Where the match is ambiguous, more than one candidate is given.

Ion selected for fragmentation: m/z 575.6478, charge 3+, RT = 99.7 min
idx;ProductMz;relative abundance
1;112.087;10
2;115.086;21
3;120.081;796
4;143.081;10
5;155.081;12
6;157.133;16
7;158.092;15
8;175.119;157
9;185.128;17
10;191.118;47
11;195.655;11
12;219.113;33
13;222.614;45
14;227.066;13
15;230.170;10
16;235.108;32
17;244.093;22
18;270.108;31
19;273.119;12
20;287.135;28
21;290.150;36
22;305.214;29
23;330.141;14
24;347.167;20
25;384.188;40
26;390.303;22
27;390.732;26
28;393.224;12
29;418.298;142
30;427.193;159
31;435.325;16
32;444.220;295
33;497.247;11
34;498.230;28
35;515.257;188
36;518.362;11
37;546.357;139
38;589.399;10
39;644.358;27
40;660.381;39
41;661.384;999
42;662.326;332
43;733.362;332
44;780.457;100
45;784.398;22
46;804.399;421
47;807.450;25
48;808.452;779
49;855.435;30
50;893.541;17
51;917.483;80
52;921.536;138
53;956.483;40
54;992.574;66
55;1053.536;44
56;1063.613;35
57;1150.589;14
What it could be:
1. [TMTpro]-LQDFLAAFAPGDR (near certain)
Modifications: a TMTpro tag on the N-terminus; Theoretical neutral mass: 1723.9218 Da; Mass error: -0.1 ppm; Cleavages seen: 11 of 12; Source protein: non-specific serine/threonine protein kinase (Mast3, A0A8I6A5R8); Location: 222-234; Taxon: Rattus norvegicus; Measured neutral mass: 1723.922 Da; Order taken from the database: G11-D12
Interpreted peaks:
175.119	y1
347.167	y3
444.220	y4
222.614	y4 2+
515.257	y5
662.326	y6
733.362	y7
804.399	y8
917.483	y9
418.298	b1
546.357	b2
661.384	b3
808.452	b4
921.536	b5
992.574	b6
1063.613	b7
158.092	y1-NH3
273.119	y2-NH3
330.141	y3-NH3
427.193	y4-NH3
497.247	y5-H2O
498.230	y5-NH3
644.358	b3-NH3
390.303	a1
518.362	a2
780.457	a4
893.541	a5
115.086	internal-AA-CO
143.081	internal-AA
155.081	internal-PG
157.133	internal-LA-CO
185.128	internal-LA
191.118	internal-AF-CO
219.113	internal-AF
244.093	internal-QD
270.108	internal-PGD
290.150	internal-AAF
112.087	imm R-NH3
120.081	imm F
305.214	intact tag

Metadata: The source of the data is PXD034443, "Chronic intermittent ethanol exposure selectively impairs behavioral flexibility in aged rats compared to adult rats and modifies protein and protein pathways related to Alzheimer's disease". Derived from Rattus norvegicus. Sample details: material: hippocampus; time: young adult (8 weeks old at start); tmt mix: ethanol gavage and water gavage rats; fraction: 19. The peptides result from digestion with trypsin. Instrument of acquisition: Q Exactive HF.